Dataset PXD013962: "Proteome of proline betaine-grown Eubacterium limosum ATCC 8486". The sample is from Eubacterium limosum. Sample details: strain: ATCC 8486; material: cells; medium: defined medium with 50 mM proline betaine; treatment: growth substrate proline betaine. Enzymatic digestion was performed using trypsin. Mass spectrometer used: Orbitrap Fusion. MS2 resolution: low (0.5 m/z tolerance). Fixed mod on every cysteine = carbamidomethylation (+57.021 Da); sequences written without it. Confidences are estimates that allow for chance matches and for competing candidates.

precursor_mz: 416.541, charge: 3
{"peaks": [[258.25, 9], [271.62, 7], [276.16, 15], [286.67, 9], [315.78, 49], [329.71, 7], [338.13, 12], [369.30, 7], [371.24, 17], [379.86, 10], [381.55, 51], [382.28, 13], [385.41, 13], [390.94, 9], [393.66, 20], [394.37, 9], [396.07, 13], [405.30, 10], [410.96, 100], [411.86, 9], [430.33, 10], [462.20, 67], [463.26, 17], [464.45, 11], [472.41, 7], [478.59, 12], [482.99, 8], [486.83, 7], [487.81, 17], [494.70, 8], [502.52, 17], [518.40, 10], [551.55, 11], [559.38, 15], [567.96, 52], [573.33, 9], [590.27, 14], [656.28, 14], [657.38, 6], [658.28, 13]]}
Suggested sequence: LMHYLQGEEK
Chance of being right: 99%
Mods: none; Molecular formula: C55H86N14O17S; Bonds covered: 8 of 9; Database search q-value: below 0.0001; Observed mass: 1246.601 Da; Order taken from the database: Y4-L5
Peak labels: 276.16 y2 | 329.71 b5 2+ | 382.28 b3 | 393.66 b6 2+ | 405.30 y3 | 462.20 y4 | 463.26 y4 isotope | 486.83 b8 2+ | 502.52 y8 2+ | 551.55 b9 2+ | 567.96 y9 2+ | 590.27 y5 | 658.28 b5